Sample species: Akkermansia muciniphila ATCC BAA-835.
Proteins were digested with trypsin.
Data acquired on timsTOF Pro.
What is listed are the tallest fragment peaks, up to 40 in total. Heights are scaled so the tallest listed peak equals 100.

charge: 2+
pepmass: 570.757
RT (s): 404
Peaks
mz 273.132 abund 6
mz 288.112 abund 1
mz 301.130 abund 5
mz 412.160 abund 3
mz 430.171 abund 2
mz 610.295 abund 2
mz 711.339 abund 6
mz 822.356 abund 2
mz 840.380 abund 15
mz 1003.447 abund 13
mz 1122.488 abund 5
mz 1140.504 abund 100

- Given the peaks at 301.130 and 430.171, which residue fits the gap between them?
  The difference is 129.041, which corresponds to glutamate (E), residue mass 129.043.

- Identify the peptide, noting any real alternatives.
  HYETSNYAR (confidence 0.99)

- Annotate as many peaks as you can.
  273.132 a2; 301.130 b2; 412.160 b3-H2O; 430.171 b3; 610.295 y5; 711.339 y6; 840.380 y7; 1003.447 y8; 1140.504 precursor

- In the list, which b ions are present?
  b2 and b3.